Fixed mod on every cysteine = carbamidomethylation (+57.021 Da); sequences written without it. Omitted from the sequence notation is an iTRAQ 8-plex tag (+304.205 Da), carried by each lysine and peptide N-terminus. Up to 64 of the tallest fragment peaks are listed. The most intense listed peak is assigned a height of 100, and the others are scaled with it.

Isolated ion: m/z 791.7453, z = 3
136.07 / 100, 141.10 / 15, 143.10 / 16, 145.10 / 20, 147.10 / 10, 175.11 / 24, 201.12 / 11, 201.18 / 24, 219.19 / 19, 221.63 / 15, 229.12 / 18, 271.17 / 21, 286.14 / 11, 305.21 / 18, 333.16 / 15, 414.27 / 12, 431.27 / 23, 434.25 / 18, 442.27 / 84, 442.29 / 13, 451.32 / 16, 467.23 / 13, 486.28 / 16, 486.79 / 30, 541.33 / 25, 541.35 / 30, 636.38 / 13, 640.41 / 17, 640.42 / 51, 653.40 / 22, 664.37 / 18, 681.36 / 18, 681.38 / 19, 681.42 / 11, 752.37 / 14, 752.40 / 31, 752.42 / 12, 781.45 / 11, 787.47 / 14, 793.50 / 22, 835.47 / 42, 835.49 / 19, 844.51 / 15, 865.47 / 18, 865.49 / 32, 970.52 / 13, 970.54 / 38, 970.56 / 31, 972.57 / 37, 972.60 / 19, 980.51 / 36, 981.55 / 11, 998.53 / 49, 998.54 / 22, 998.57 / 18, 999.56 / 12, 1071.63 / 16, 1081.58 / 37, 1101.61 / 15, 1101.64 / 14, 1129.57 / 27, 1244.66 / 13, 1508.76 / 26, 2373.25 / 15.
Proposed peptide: RGYPGYMYTDLATIYER, probability 99%
Mods: only the fixed ones; Chemical formula: C101[13C]7H161N26[15N]O31S; Monoisotopic mass: 2372.1778 Da; Share of listed intensity explained: 21%; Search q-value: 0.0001; Observed mass: 2372.214 Da
Annotated peaks:
136.07 / 100 [?], 141.10 / 15 [?], 143.10 / 16 [?], 145.10 / 20 [?], 147.10 / 10 [?], 175.11 / 24 [?], 201.12 / 11 [?], 201.18 / 24 [?], 219.19 / 19 [?], 221.63 / 15 [?], 229.12 / 18 [?], 271.17 / 21 [?], 286.14 / 11 [?], 305.21 / 18 [tag ion], 333.16 / 15 [?], 414.27 / 12 [?], 431.27 / 23 [?], 434.25 / 18 [?], 442.27 / 84 [?], 442.29 / 13 [?], 451.32 / 16 [?], 467.23 / 13 [y3], 486.28 / 16 [?], 486.79 / 30 [?], 541.33 / 25 [?], 541.35 / 30 [?], 636.38 / 13 [?], 640.41 / 17 [?], 640.42 / 51 [?], 653.40 / 22 [a3], 664.37 / 18 [b3-NH3], 681.36 / 18 [y5], 681.38 / 19 [?], 681.42 / 11 [?], 752.37 / 14 [?], 752.40 / 31 [y6], 752.42 / 12 [?], 781.45 / 11 [?], 787.47 / 14 [?], 793.50 / 22 [?], 835.47 / 42 [b5], 835.49 / 19 [?], 844.51 / 15 [?], 865.47 / 18 [y7], 865.49 / 32 [?], 970.52 / 13 [?], 970.54 / 38 [a6], 970.56 / 31 [?], 972.57 / 37 [?], 972.60 / 19 [?], 980.51 / 36 [y8], 981.55 / 11 [?], 998.53 / 49 [?], 998.54 / 22 [b6], 998.57 / 18 [?], 999.56 / 12 [?], 1071.63 / 16 [?], 1081.58 / 37 [?], 1101.61 / 15 [?], 1101.64 / 14 [?], 1129.57 / 27 [b7], 1244.66 / 13 [?], 1508.76 / 26 [?], 2373.25 / 15 [?].

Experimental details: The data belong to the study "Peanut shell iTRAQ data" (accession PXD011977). The material is from Arachis hypogaea. Recorded for this sample: run type: fraction series; material: shell; extract: high-pH reversed-phase peptide fraction; itraq channels: mixed treatment conditions. Enzymatic digestion was performed using trypsin. These spectra were measured on TripleTOF 5600.